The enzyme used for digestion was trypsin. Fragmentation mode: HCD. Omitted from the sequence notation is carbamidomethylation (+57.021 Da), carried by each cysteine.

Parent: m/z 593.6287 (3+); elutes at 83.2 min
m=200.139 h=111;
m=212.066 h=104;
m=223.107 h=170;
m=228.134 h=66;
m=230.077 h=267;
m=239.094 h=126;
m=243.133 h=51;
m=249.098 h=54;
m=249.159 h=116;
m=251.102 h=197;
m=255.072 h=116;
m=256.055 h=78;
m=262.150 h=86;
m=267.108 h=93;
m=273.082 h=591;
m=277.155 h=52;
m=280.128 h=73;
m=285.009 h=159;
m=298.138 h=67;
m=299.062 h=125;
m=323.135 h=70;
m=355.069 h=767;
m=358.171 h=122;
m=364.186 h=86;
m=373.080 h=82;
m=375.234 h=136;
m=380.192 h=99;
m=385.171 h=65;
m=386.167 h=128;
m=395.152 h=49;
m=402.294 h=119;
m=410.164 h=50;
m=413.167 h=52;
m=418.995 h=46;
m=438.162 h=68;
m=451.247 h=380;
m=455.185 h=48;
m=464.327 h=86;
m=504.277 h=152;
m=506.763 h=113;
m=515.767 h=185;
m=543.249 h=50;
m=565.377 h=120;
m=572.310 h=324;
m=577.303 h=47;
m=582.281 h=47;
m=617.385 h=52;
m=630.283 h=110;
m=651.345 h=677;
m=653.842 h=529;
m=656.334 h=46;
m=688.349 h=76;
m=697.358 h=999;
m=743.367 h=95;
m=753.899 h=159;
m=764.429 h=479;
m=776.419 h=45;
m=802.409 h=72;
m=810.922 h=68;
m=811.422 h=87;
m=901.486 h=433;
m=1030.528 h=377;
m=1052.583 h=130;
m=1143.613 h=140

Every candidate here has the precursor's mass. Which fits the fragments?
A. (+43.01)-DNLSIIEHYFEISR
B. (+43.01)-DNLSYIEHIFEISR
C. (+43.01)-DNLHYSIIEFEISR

Option B.

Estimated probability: 99%
Annotated peaks:
200.14: internal-NL-CO
223.11: internal-SY-CO
228.13: internal-NL
243.13: internal-IE
249.10: internal-EH-H2O
249.16: internal-YI-CO
251.10: internal-SY
255.07: b_2-H2O
256.06: b_2-NH3
262.15: y_2
267.11: internal-EH
273.08: b_2
277.16: internal-YI
358.17: a_3
364.19: internal-LSY
375.23: y_3
380.19: internal-IEH
386.17: b_3
451.25: y_7++
455.19: b_4-H2O
504.28: y_4
506.76: y_8-H2O++
515.77: y_8++
572.31: y_9++
651.35: y_5
653.84: y_10++
688.35: y_11-H2O++
697.36: y_11++
753.90: y_12++
764.43: y_6
802.41: y_13-NH3++
810.92: y_13++
811.42: y_13++ 13C
901.49: y_7
1030.53: y_8
1143.61: y_9